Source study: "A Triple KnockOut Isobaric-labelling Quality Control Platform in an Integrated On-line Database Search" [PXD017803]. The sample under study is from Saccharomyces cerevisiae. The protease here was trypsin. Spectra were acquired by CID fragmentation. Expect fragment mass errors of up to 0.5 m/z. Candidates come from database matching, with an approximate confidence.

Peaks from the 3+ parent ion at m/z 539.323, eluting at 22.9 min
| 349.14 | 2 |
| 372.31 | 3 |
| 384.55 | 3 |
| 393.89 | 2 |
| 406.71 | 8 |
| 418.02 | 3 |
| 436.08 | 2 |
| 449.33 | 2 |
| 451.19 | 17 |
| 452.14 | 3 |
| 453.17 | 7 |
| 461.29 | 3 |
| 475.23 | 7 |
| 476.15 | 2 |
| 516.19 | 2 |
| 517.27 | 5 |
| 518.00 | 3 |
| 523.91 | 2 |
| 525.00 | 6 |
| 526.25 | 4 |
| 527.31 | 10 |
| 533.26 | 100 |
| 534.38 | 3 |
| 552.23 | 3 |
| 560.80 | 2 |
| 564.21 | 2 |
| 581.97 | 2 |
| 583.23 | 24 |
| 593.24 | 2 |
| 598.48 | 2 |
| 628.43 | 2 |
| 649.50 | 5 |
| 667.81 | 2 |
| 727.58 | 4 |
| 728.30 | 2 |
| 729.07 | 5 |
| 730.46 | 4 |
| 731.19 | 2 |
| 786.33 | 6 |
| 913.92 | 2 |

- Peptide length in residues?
  The peptide has 9 residues.

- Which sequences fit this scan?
  (+304.21)-LPLSAYDTK(+304.21)
Est. probability: 99%
Alternatives: none

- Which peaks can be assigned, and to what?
  * 451.19 = y1 or y5^2
* 475.23 = b6^2
* 552.23 = y2
* 583.23 = b8^2
* 628.43 = b3
* 786.33 = b5

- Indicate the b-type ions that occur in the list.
  b3, b5, b6 and b8.

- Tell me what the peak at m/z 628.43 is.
  m/z 628.43 represents b3, namely the first 3 residues (LPL), charge 1+.